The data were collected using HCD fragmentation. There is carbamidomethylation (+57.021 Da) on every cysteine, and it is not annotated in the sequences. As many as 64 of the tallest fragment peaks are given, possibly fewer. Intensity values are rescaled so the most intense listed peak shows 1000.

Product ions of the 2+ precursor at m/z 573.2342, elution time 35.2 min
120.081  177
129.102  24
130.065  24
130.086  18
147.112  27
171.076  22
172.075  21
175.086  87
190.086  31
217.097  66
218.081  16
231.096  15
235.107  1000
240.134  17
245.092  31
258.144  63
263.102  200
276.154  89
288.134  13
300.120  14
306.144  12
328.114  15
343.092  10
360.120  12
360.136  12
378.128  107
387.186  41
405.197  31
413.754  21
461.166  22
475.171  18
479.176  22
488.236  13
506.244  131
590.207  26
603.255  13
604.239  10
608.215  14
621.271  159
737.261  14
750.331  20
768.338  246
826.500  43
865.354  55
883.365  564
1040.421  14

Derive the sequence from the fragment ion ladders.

Charge 2+ and m/z 573.2342 put the neutral mass of the precursor at 1144.454 Da.

Reading the y ions from the C-terminus, with water plus a proton (19.018) as the start:
y1 147.112: +128.094 = K
y2 276.154: +129.042 = E
y3 405.197: +129.043 = E
y4 506.244: +101.047 = T
y5 621.271: +115.027 = D
y6 768.338: +147.067 = F
y7 883.365: +115.027 = D
Subtracting the last y ion from MH+: 262.10 = maybe D + F, or M + M; order not shown

b ladder, starting at 1.007 for a proton, read from the N-terminus:
b2 263.102: +262.095 = maybe D + F, or M + M; order not shown
b3 378.128: +115.026 = D

Partial sequence: <gap 262.095>DFDTEEK.

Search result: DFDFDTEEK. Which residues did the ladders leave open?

262.095 = DF (calculated 262.095)
Calculated mass 1144.456 Da; observed 1144.454 Da.

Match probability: 99%
Fragment annotation:
235.11  a2
883.37  y7
768.34  y6
263.10  b2
120.08  immonium F
621.27  y5
506.24  y4
378.13  b3
276.15  y2
258.14  y2-H2O
865.35  y7-H2O
387.19  y3-H2O
245.09  b2-H2O
405.20  y3
147.11  y1
129.10  y1-H2O
479.18  int DFDT
750.33  y6-H2O
130.09  y1-NH3
231.10  int TE
603.26  y5-H2O
488.24  y4-H2O
360.12  b3-H2O
604.24  y5-NH3